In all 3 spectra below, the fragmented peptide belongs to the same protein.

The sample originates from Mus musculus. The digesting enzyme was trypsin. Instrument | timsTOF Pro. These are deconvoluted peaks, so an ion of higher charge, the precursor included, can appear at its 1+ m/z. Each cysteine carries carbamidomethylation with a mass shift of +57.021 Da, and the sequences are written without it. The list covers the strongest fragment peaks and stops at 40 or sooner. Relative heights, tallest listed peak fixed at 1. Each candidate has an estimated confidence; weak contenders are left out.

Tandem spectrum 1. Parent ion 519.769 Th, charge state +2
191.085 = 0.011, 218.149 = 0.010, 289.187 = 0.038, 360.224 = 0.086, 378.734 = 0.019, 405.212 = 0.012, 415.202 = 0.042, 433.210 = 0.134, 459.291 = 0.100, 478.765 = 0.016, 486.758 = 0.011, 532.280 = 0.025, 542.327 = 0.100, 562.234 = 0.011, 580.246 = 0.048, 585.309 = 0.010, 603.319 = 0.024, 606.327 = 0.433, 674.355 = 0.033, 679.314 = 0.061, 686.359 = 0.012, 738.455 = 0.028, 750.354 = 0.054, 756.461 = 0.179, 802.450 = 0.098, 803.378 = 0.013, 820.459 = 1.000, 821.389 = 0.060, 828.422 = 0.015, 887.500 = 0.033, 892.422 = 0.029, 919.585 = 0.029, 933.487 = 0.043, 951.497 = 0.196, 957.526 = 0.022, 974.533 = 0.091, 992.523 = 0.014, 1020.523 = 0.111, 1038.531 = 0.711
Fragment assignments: 218.149 (y2) | 289.187 (y3) | 360.224 (y4) | 459.291 (y5) | 606.327 (y6) | 820.459 (y7) | 951.497 (y8) | 433.210 (b3) | 580.246 (b4) | 679.314 (b5) | 750.354 (b6) | 821.389 (b7) | 892.422 (b8) | 542.327 (y6-CH4SO) | 756.461 (y7-CH4SO) | 887.500 (y8-CH4SO) | 415.202 (b3-H2O) | 562.234 (b4-H2O) | 803.378 (b7-H2O) | 828.422 (b8-CH4SO) | 191.085 (a2) | 405.212 (a3) | 1038.531 (p) | 532.280 (K[+86.0368]M[+15.9949]VA internal)
Likeliest peptide: SMK[+86.0368]M[+15.9949]VAAAK
Confidence: 90%

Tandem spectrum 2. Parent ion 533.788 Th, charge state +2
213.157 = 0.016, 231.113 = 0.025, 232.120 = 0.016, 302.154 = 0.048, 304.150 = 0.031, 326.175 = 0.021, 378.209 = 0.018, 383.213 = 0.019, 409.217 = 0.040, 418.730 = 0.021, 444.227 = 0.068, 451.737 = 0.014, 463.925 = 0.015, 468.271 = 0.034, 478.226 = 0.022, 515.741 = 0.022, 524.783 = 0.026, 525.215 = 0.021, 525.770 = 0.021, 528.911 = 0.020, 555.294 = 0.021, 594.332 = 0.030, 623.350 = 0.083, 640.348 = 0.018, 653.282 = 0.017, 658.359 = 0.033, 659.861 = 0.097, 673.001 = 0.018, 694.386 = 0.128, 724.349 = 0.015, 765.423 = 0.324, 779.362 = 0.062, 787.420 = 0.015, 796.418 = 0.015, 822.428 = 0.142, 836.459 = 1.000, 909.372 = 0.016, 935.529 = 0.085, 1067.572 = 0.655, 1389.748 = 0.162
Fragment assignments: 409.217 (y3) | 623.350 (y4) | 694.386 (y5) | 765.423 (y6) | 383.213 (y6 2+) | 836.459 (y7) | 418.730 (y7 2+) | 935.529 (y8) | 468.271 (y8 2+) | 231.113 (b2) | 302.154 (b3) | 444.227 (b5) | 658.359 (b6) | 640.348 (b6-H2O) | 524.783 (p-H2O 2+)
Likeliest peptide: MVAAAK[+86.0368]YAR
Confidence: 90%

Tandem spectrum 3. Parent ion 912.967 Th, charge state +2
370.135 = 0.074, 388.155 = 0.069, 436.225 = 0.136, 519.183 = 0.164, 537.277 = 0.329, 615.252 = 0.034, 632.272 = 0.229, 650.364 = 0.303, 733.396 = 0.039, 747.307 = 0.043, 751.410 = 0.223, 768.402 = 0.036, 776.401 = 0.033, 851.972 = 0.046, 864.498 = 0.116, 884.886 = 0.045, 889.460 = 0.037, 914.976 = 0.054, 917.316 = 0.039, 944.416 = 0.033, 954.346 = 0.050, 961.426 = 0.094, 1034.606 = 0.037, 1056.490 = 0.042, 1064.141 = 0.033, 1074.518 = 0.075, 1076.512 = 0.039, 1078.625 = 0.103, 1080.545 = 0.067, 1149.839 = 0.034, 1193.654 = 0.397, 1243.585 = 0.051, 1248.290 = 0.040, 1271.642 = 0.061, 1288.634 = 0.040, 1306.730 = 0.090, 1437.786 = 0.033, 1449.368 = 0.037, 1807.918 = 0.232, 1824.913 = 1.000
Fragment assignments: 436.225 (y3) | 537.277 (y4) | 650.364 (y5) | 751.410 (y6) | 864.498 (y7) | 1078.625 (y8) | 1193.654 (y9) | 1306.730 (y10) | 1437.786 (y11) | 519.183 (b5) | 632.272 (b6) | 747.307 (b7) | 961.426 (b8) | 1074.518 (b9) | 1288.634 (b11) | 733.396 (y6-H2O) | 768.402 (y12-NH3 2+) | 370.135 (b4-H2O) | 615.252 (b6-NH3) | 944.416 (b8-NH3) | 1056.490 (b9-H2O) | 1271.642 (b11-NH3) | 1824.913 (p)
Likeliest peptide: NASDMIDK[+86.0368]LTLTFNR
Confidence: 90%

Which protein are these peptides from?
ATP synthase F(1) complex subunit gamma, mitochondrial (Atp5f1c, Q91VR2).

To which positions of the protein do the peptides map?
SMKMVAAAK (47-55), MVAAAKYAR (50-58), NASDMIDKLTLTFNR (263-277).

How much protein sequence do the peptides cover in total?
9%, that is 27 of 298 residues.